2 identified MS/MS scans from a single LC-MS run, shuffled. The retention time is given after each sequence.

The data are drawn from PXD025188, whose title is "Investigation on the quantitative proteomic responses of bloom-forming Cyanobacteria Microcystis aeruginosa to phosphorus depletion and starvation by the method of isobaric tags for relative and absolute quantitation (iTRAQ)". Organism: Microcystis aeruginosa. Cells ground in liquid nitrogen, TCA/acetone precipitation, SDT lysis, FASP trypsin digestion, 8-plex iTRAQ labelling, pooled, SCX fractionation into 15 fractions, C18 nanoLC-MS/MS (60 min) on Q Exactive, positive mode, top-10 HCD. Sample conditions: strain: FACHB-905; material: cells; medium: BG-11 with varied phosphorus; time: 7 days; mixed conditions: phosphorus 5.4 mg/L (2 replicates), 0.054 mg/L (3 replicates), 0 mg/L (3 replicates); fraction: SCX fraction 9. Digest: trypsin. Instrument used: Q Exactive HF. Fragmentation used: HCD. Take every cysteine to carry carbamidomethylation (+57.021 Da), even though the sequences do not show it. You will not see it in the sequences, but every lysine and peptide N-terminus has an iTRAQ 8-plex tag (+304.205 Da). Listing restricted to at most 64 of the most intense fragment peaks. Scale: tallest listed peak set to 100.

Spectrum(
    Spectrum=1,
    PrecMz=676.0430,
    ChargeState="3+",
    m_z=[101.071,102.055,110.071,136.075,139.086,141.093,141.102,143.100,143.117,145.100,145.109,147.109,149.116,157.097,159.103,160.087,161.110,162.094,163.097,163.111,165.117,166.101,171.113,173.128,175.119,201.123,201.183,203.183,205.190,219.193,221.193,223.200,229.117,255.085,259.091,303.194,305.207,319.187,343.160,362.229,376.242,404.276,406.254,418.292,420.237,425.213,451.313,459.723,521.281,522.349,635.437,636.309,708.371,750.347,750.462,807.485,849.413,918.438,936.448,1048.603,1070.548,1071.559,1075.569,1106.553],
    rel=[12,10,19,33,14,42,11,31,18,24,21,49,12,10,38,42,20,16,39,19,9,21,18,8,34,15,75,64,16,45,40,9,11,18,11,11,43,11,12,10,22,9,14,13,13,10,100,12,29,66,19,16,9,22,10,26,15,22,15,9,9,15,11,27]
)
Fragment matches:
* 451.313 = y1
* 522.349 = y2
* 635.437 = y3
* 750.462 = y4
* 807.485 = y5
* 406.254 = b1
* 521.281 = b2
* 636.309 = b3
* 750.347 = b4
* 849.413 = b5
* 936.448 = b6
* 1106.553 = b8
* 918.438 = b6-H2O
* 343.160 = int(GLGD)
* 305.207 = whole tag
Putative peptide: TN(deam)N(deam)NVSLGLGDLAK
Assignment confidence: 0.95
RT: 31.5 min

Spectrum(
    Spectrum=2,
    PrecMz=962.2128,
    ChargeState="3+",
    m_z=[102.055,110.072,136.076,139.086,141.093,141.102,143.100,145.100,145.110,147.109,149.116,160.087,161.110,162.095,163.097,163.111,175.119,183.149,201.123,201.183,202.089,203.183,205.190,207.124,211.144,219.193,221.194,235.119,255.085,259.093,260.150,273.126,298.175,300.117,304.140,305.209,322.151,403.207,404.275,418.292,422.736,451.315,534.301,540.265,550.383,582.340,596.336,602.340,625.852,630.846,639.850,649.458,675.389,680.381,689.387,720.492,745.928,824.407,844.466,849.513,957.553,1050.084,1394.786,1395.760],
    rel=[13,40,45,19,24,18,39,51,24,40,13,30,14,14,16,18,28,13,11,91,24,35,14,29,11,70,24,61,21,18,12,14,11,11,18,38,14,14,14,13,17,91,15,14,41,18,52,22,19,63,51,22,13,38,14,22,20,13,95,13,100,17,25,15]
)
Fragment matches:
* 451.315 = y1
* 550.383 = y2
* 649.458 = y3
* 720.492 = y4
* 1394.786 = y10
* 602.340 = b3
* 844.466 = b5
* 957.553 = b6
* 596.336 = b8++
* 639.850 = b9++
* 689.387 = b10++
* 745.928 = b11++
* 630.846 = b9-H2O++
* 680.381 = b10-H2O++
* 300.117 = int(PDS)
* 304.140 = int(PHS-H2O)
* 322.151 = int(PHS)
* 534.301 = int(PHSVL)
* 102.055 = E immonium
* 110.072 = H immonium
* 305.209 = whole tag
Putative peptide: PAEIEIPHSVLPDSVFEAVVK
Assignment confidence: 0.99
RT: 42.5 min